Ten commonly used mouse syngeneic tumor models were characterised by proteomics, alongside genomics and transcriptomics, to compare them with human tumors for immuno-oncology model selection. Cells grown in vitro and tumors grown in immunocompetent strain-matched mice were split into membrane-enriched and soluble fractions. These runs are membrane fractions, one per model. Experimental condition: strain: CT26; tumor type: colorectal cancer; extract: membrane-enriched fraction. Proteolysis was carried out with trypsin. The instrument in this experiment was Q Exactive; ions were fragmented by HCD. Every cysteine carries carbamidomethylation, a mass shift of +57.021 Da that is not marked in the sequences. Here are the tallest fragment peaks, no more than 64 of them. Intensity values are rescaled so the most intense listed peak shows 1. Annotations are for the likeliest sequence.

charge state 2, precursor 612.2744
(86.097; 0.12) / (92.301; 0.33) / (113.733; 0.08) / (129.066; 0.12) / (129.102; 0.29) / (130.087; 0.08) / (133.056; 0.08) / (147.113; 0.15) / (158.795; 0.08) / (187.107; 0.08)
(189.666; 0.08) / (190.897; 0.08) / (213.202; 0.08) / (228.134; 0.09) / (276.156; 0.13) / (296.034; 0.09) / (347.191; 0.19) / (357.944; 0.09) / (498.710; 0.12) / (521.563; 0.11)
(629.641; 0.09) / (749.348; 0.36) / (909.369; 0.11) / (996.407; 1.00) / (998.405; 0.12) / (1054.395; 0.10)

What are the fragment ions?
* 86.10 = immonium L/I
* 129.07 = b2
* 129.10 = y1-H2O
* 130.09 = y1-NH3
* 147.11 = y1
* 187.11 = int(VS)
* 228.13 = b3
* 276.16 = y2
* 347.19 = y3
* 498.71 = y8++
* 749.35 = y6
* 909.37 = y7
* 996.41 = y8

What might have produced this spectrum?
AGVSCCELAEK [confident]

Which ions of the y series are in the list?
y1, y2, y3, y6, y7 and y8.

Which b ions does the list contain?
b2 and b3.